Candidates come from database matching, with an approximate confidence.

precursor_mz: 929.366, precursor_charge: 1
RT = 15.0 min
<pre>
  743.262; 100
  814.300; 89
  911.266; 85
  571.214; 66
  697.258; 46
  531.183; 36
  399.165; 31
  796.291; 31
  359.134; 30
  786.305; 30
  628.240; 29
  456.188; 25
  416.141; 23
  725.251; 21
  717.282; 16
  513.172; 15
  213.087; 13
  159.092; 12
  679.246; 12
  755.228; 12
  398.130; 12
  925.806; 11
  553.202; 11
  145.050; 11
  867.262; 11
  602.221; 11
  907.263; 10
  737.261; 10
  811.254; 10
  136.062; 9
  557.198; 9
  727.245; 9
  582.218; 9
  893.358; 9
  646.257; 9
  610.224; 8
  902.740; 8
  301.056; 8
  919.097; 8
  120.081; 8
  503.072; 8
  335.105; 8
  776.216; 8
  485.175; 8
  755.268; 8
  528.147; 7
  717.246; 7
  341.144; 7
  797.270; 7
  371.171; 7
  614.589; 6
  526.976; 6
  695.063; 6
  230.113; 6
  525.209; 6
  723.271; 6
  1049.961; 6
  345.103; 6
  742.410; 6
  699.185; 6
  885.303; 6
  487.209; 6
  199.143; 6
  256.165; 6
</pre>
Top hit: PDWGDGDAP (99%)
Modifications: none
Elemental formula: C40H52N10O16
Monoisotopic mass: 928.3563 Da
Intensity explained: 50%
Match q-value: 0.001
From protein: CCAAT/enhancer-binding protein delta (CEBPD, P49716)
Residues: 123-131
Labelled peaks:
ion	m/z
b7	743.262
b8	814.300
b5	571.214
b3	399.165
b8-H2O	796.291
DWG internal	359.134
a8	786.305
b6	628.240
b4	456.188
b7-H2O	725.251
y7	717.282
b2	213.087
Imm-W	159.092
b5-H2O	553.202
b6-H2O	610.224
y4-H2O	341.144
a3	371.171
GDGD internal	345.103

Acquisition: Sampled organism(s): Homo sapiens. Sample conditions: strain: A375; material: melanoma cells; genotype: wild type; extract: MHC class I immunopeptides (mild acid elution); method: Orbitrap Astral, data dependent acquisition. No protease was used to prepare these peptides. Fragmentation used: HCD.